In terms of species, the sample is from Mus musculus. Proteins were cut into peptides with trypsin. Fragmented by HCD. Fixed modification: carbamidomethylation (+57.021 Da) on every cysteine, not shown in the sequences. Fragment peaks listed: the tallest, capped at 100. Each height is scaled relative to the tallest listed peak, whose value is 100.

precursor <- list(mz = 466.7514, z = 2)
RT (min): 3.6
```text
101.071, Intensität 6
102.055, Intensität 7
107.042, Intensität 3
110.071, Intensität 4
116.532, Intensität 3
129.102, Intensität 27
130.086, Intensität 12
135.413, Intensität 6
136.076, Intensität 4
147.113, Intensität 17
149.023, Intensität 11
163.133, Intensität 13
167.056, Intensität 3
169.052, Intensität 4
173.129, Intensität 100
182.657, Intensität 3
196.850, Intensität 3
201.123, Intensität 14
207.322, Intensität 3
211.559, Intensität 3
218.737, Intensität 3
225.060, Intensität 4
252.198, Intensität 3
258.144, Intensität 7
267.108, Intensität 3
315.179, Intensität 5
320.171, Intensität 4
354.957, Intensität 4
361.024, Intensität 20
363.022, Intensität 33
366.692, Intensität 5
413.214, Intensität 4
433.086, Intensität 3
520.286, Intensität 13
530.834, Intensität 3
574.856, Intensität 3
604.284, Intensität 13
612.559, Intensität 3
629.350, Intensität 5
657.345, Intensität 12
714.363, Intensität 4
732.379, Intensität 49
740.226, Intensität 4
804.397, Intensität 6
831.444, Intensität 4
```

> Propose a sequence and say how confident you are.
TVYRHEK
Chance of being right: 99%

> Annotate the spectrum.
173.129  a2
732.379  y5
129.102  y1-H2O
147.113  y1
201.123  b2
520.286  b4
130.086  y1-NH3
657.345  b5
258.144  y2-H2O
102.055  immonium E
366.692  y5^2
629.350  a5
136.076  immonium Y
110.071  immonium H
714.363  y5-H2O
413.214  y3
320.171  b5-H2O^2
831.444  y6
267.108  int HE

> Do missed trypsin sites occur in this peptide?
The peptide has 1, after R4.

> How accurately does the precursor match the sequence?
Theoretical m/z = 466.7511, thus error = +0.7 ppm.

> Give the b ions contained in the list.
b2, b4 and b5.